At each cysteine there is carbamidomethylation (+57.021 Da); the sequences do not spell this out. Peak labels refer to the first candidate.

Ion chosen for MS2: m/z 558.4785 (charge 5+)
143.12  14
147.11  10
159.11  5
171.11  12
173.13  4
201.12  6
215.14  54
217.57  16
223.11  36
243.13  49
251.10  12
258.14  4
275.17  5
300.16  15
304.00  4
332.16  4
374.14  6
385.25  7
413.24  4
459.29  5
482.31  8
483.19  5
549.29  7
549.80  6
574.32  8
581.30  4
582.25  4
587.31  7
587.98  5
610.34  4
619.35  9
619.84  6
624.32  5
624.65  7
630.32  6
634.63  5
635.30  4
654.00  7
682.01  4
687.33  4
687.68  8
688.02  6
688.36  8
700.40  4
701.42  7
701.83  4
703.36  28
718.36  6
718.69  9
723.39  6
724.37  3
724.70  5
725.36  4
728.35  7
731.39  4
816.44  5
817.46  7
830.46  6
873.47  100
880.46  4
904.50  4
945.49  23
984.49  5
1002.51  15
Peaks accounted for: 482.31: y4; 817.46: y7 +PHT; 904.50: y8 +S; 619.35: y11++ +PVH; 723.39: y13++ +AH; 880.46: y15++ +WQ; 587.31: y15+++; 630.32: y16+++ +E; 654.00: y17+++ +A; 687.68: y18+++ +T; 251.10: b2 +SY; 610.34: y11-H2O++; 483.19: b4-H2O; 582.25: b5-H2O; 223.11: a2
Top candidate: SYYSVQTAEWQAHPVHSPHTPLPR
Chance of being right: 90%
Elemental formula: C127H182N36O36
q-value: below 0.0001
Organism: Bos taurus
Neutral mass: 2787.356 Da
Stretches of unproven order: S1-Y2, Y3-Q6, W10-Q11, A12-H13, P14-H16, P18-T20, P21-R24
Likely also present: LEGLEDALQK (2+, m/z 558.30): 147.11: y1; 243.13: b2; 275.17: y2; 300.16: b3; 413.24: b4; 459.29: y4; 574.32: y5; 703.36: y6; 728.35: b7; 816.44: y7; 873.47: y8; 1002.51: y9

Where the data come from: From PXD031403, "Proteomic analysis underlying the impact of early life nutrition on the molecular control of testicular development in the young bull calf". The sample was sourced from Bos taurus. Conditions of this sample: material: testes parenchyma. Cleavage enzyme: trypsin. These are HCD spectra acquired on Q Exactive.